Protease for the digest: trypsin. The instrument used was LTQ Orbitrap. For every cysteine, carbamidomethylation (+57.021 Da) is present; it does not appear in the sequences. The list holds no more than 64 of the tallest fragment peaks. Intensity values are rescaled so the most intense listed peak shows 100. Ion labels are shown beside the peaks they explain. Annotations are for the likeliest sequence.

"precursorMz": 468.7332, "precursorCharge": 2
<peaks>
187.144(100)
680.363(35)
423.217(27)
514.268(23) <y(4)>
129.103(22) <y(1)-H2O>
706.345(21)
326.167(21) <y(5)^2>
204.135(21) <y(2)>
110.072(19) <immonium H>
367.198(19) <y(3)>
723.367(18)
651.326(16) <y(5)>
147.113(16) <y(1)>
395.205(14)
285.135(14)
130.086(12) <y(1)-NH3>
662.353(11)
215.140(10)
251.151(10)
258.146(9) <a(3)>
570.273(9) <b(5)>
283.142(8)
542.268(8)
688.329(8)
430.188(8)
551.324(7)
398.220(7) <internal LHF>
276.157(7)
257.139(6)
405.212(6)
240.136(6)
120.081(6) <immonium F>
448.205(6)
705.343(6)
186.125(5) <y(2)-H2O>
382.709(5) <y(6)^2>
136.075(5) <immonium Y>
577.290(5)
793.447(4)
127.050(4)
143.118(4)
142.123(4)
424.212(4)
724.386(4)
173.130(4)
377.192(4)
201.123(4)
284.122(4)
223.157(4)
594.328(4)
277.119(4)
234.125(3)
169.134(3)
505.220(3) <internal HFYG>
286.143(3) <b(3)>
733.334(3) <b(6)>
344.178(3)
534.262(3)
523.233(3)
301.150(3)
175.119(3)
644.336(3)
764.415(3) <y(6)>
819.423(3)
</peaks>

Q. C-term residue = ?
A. K, that is, lysine.

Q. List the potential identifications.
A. {"GDLHFYGK": "99%"}

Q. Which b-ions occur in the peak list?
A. b3, b5 and b6.

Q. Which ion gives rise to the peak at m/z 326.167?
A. m/z 326.167 = y(5)^2; the last 5 residues (HFYGK), charge 2+.

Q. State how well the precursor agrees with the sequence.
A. The expected m/z is 468.7323, making the error +1.8 ppm.

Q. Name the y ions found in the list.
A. y1, y2, y3, y4, y5 and y6.